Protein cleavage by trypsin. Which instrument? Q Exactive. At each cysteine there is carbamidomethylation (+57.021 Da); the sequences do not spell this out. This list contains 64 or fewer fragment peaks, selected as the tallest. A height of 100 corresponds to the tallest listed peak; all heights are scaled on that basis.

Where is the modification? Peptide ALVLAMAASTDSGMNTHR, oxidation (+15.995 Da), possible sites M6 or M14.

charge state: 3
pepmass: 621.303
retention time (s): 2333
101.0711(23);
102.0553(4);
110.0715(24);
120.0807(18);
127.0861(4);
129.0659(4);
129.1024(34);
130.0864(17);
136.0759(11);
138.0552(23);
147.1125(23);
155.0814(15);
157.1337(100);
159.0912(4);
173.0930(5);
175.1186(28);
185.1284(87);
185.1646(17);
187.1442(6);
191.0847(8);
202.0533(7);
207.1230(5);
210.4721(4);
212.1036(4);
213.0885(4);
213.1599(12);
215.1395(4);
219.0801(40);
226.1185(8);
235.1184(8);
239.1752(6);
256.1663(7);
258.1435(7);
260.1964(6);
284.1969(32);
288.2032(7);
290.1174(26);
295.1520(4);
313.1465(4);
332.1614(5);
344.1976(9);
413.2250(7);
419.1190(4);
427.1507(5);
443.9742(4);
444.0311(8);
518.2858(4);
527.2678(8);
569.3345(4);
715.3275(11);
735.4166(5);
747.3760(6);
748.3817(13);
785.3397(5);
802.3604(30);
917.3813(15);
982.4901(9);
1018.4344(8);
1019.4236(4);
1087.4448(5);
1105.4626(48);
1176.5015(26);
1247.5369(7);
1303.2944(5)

The modification resides on M6; written in full, ALVLAM[Oxidation]AASTDSGMNTHR. Placement on M6 fits y7 at 802.3604, y10 at 1105.4626 and y11 at 1176.5015; placement on M14 does not.

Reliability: 0.99
Ion assignments: 157.1337 = a2, 185.1284 = b2, 1105.4626 = y10, 219.0801 = internal AM[Oxidation], 284.1969 = b3, 802.3604 = y7, 175.1186 = y1, 1176.5015 = y11, 290.1174 = internal AM[Oxidation]A, 110.0715 = imm(H), 185.1646 = internal LV-CO, 917.3813 = y8, 213.1599 = internal LV, 715.3275 = y6, 527.2678 = y4, 191.0847 = internal AM[Oxidation]-CO, 1018.4344 = y9, 413.2250 = y3, 1247.5369 = y12, 332.1614 = internal LAM[Oxidation], 1087.4448 = y10-H2O, 785.3397 = y7-NH3, 295.1520 = y2-NH3